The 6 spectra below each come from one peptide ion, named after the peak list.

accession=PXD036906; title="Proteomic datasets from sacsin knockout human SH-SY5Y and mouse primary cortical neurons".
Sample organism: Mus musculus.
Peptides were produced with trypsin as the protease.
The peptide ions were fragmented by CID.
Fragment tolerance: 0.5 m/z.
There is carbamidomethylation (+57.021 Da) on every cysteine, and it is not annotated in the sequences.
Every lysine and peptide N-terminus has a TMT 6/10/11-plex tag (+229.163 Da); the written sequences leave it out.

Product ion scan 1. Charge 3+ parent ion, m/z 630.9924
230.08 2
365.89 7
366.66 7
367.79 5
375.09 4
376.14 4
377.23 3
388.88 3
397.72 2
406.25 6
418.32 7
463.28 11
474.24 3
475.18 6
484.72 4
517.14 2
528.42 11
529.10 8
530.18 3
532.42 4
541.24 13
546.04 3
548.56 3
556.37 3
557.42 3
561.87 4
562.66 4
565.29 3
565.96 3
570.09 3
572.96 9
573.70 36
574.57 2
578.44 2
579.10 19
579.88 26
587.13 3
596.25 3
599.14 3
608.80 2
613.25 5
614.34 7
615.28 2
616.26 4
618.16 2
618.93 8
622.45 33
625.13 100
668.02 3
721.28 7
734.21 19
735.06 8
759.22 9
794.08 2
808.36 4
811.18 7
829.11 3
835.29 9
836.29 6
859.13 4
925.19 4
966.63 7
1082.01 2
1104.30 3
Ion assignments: 375.09 y3, 474.24 y4, 734.21 y6, 835.29 y7, 418.32 y7++, 622.45 y10++, 925.19 b7, 463.28 b7++, 528.42 b8++, 579.10 b9++, 759.22 b12++, 618.93 b10-H2O++, 625.13 p-H2O+++, 735.06 y6 isotope, 836.29 y7 isotope
Candidate peptides:
  TAGTSFMMTPYVVTR: very strong
Intensity explained: 49%
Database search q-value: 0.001
Precursor neutral mass: 1889.955 Da
Stretches of unproven order: T1-S5, F6-M7, P10-Y11, V13-R15

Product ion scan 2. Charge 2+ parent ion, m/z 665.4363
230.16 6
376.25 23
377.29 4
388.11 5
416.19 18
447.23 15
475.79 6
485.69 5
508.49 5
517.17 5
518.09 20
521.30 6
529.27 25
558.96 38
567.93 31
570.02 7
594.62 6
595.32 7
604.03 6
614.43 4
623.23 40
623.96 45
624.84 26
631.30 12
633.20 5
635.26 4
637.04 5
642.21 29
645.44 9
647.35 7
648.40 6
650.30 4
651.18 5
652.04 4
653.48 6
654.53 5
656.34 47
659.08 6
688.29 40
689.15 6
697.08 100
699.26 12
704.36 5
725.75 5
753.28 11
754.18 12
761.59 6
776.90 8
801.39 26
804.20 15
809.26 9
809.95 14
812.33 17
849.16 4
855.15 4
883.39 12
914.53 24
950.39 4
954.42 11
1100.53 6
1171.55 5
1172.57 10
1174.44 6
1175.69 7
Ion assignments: 376.25 y1, 447.23 y2, 518.09 y3, 631.30 y4, 688.29 y5, 801.39 y6, 914.53 y7, 416.19 b1, 529.27 b2, 642.21 b3, 699.26 b4, 812.33 b5, 883.39 b6, 954.42 b7, 388.11 a1, 656.34 p-H2O++, 377.29 y1 isotope, 689.15 y5 isotope
Candidate peptides:
  WLLGLAAK: very strong
Intensity explained: 39%
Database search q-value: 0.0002
Source protein: Zinc finger SWIM domain-containing protein 8 (Zswim8, Q3UHH1)
Residues: 1697-1704
Precursor neutral mass: 1328.858 Da
Stretches of unproven order: none

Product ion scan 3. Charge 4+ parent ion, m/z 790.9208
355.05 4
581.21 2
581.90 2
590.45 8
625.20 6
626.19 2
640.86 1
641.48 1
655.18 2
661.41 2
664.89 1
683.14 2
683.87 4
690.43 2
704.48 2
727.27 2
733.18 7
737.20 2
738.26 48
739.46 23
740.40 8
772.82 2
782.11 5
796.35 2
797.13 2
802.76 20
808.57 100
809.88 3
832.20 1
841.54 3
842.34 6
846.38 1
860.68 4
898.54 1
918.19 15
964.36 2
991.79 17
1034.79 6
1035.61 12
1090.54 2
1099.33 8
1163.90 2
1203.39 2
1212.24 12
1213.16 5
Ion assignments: 860.68 y14++, 918.19 y15++, 991.79 y16++, 1099.33 y18++, 733.18 y18+++, 1212.24 y20++, 808.57 y20+++, 625.20 b3, 738.26 b4, 964.36 b6, 590.45 b8++, 802.76 y20-H2O+++ or y20-NH3+++, 626.19 b3 isotope, 739.46 b4 isotope
Candidate peptides:
  FTFIPEQSFDQLLQLQEITLHNNR: strong
Intensity explained: 75%
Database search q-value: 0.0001
Source protein: Oligodendrocyte-myelin glycoprotein (Omg, Q63912)
Residues: 203-226
Precursor neutral mass: 3159.654 Da
Stretches of unproven order: F1-F3, P5-E6, Q7-S8, Q11-R24

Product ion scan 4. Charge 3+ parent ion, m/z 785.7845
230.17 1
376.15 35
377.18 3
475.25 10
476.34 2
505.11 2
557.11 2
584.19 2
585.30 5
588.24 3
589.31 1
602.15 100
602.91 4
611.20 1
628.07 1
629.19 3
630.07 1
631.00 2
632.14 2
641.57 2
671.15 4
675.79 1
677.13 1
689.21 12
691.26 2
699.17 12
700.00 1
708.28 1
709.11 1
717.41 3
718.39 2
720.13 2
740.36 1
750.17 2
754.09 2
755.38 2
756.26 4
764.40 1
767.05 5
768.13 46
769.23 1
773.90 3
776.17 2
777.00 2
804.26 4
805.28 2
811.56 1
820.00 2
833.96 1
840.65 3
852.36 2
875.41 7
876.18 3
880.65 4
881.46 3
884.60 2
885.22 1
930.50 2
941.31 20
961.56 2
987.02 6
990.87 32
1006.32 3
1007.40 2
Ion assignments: 376.15 y1, 475.25 y2, 588.24 y3, 717.41 y4, 804.26 y5, 875.41 b6, 1006.32 b7, 884.60 b14++, 941.31 b15++, 990.87 b16++, 699.17 y4-H2O, 377.18 y1 isotope, 476.34 y2 isotope, 589.31 y3 isotope, 700.00 y4-H2O isotope, 718.39 y4 isotope, 1007.40 b7 isotope
Candidate peptides:
  GSILQFMPFTTVSELVK: strong
Intensity explained: 35%
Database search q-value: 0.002
Source protein: Mediator of RNA polymerase II transcription subunit 24 (Med24, Q99K74)
Residues: 939-955
Precursor neutral mass: 2354.332 Da
Stretches of unproven order: G1-F6, P8-V12

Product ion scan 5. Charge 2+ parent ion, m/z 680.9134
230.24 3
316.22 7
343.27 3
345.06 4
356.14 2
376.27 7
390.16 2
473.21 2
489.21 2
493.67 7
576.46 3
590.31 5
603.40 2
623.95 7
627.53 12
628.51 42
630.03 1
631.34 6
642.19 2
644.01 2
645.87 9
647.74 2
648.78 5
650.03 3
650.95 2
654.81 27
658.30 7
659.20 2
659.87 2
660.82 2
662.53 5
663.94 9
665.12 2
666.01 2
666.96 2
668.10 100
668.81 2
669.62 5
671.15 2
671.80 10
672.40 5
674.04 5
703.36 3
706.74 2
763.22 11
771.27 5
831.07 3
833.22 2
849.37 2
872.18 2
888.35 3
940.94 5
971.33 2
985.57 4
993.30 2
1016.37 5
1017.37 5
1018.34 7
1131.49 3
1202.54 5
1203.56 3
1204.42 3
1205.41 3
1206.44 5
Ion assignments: 376.27 y1, 489.21 y2, 590.31 y3, 703.36 y4, 888.35 y6, 345.06 b1, 473.21 b2, 658.30 b4, 771.27 b5, 985.57 b7, 671.80 p-H2O++, 659.20 b4 isotope
Candidate peptides:
  DQGQITLK: strong
Intensity explained: 14%
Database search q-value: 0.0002
Source protein: SH3 and cysteine-rich domain-containing protein (Stac, P97306)
Residues: 361-368
Precursor neutral mass: 1359.812 Da
Stretches of unproven order: G3-Q4

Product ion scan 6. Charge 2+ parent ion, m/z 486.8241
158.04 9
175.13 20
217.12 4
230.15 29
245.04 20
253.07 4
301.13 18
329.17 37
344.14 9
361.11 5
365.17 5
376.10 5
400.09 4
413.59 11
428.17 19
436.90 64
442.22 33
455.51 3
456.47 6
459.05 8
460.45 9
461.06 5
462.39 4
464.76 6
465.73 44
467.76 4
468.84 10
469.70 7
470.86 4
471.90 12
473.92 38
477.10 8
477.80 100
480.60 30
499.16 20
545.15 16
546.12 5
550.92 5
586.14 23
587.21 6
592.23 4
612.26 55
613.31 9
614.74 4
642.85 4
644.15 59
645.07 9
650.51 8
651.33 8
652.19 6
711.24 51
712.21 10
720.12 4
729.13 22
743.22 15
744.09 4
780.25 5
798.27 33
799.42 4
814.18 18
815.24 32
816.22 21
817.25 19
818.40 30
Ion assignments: 175.13 y1, 361.11 y3, 473.92 y4, 545.15 y5, 644.15 y6, 329.17 b1, 428.17 b2, 499.16 b3, 612.26 b4, 711.24 b5, 798.27 b6, 245.04 y2-NH3, 780.25 b6-H2O, 301.13 a1, 400.09 a2, 477.80 p-H2O++, 546.12 y5 isotope, 613.31 b4 isotope, 645.07 y6 isotope, 712.21 b5 isotope, 799.42 b6 isotope
Candidate peptides:
  VVAIVSR: very strong
Intensity explained: 49%
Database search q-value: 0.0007
Source protein: Regulating synaptic membrane exocytosis protein 1 (Rims1, Q99NE5)
Residues: 1209-1215
Precursor neutral mass: 971.634 Da
Stretches of unproven order: none